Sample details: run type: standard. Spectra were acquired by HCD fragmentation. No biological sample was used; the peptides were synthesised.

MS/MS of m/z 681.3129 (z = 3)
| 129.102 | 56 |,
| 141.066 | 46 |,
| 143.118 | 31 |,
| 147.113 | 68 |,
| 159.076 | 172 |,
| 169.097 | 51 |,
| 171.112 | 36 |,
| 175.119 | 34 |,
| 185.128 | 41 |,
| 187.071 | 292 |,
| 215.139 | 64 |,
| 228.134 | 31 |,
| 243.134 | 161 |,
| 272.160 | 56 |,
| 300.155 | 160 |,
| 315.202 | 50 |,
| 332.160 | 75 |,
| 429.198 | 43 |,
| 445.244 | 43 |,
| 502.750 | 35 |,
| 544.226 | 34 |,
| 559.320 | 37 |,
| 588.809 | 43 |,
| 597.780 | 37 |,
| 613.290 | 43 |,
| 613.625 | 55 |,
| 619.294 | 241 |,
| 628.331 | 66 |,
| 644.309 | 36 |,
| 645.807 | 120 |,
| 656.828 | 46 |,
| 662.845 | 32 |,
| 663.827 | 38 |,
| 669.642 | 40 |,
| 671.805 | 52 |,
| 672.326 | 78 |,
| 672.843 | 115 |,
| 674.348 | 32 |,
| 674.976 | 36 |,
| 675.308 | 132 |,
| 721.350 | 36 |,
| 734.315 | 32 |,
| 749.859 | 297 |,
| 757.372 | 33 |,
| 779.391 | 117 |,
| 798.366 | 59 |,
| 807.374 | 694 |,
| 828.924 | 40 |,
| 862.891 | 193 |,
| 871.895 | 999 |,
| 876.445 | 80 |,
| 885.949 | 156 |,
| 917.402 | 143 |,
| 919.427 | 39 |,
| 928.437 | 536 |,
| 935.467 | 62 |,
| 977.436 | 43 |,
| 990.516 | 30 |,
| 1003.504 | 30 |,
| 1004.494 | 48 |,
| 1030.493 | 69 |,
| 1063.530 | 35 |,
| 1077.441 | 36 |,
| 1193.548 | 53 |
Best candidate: GEIEDGEADHITTDVQGQK
Certainty: very strong
Other possibilities: n/a
PTMs: none; Molecular formula: C83H132N24O36; Calculated monoisotopic mass: 2040.9236 Da; Mass error: -3.3 ppm; Intensity explained: 68%; Bonds covered: 10 of 18; Order not shown by the fragments: G1-E2, A8-I11, V15-Q18
Annotation:
- y_1-H2O, 129.10
- y_1, 147.11
- a_2, 159.08
- b_2, 187.07
- int(IT), 215.14
- int(VQ), 228.13
- int(EI), 243.13
- a_3, 272.16
- b_3, 300.16
- b_4, 429.20
- b_5, 544.23
- y_5, 559.32
- y_17^3, 619.29
- y_12^2, 656.83
- y_6, 674.35
- p-H2O^3, 675.31
- y_13^2, 721.35
- y_14^2, 749.86
- y_15-H2O^2, 798.37
- y_15^2, 807.37
- y_16-H2O^2, 862.89
- y_16^2, 871.90
- y_8, 876.45
- y_17-H2O^2, 919.43
- y_17^2, 928.44